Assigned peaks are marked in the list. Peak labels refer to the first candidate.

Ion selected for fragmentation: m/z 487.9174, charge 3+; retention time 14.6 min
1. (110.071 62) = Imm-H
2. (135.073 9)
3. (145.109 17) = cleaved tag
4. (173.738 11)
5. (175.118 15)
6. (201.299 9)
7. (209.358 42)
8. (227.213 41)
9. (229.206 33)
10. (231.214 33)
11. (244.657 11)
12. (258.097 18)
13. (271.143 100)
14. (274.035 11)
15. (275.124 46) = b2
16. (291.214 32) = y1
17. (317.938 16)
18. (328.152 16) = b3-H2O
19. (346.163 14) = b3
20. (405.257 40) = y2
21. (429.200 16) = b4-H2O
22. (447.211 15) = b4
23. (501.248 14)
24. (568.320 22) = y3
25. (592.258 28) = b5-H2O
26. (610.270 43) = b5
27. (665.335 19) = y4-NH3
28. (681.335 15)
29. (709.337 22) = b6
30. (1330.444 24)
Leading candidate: HHATYVANYNK[iTRAQ4plex], near certain, 99%
Mods: an iTRAQ 4-plex tag on K11 | Calculated monoisotopic mass: 1460.7282 Da | Mass error: +1.5 ppm | Explained intensity: 49% | Bond coverage: 8 of 10 | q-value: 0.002 | Measured neutral mass: 1460.730 Da

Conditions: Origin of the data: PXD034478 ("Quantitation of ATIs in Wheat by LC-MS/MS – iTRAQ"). Species listed for the study: Triticum aestivum and Triticum turgidum subsp. durum. Experimental condition: material: wholemeal flour (grain); extract: total extractable protein (50% 1-propanol, Tris-HCl, DTT), tryptic peptides; itraq mix: control cultivar (114, 116) and ATI-silenced line (115, 117). Digestion enzyme: trypsin. Measured on Q Exactive HF.